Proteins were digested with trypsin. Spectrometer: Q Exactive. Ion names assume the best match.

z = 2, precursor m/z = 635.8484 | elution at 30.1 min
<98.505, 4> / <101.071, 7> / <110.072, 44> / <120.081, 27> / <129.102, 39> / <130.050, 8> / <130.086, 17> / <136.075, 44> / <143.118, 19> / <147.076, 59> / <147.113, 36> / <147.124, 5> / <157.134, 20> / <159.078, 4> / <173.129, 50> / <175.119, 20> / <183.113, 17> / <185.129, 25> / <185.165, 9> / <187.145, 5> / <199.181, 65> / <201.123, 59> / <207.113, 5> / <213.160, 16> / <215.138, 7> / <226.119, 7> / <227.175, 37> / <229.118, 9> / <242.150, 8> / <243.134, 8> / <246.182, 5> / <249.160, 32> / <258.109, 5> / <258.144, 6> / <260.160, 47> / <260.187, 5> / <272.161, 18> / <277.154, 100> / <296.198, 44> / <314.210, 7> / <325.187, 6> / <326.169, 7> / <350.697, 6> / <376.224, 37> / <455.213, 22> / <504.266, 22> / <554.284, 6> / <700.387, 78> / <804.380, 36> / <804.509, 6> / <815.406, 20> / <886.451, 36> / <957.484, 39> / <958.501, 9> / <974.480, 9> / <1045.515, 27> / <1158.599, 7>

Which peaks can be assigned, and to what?
147.113: y1+ +K
246.182: y2+ +V
504.266: y4+ +EE
700.387: y6+ +PV
350.697: y6++
886.451: y8+ +AD
957.484: y9+ +A
201.123: b2+ +IS
314.210: b3+ +L
129.102: y1-H2O+
130.086: y1-NH3+
183.113: b2-H2O+
296.198: b3-H2O+
173.129: a2+
258.109: int(AAD)
272.161: int(SLA)
326.169: int(PVE)
455.213: int(PVEE)
554.284: int(PVEEV)

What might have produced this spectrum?
ISLAADPVEEVK
Est. probability: 99%
Also possible: n/a

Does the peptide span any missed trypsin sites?
No site was missed.

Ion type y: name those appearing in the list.
y1, y2, y4, y6, y8 and y9.

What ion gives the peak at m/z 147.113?
For m/z 147.113, the assignment is y1+: the last residue (K), charge 1+.

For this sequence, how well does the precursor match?
Expected m/z 635.8481; deviation +0.5 ppm.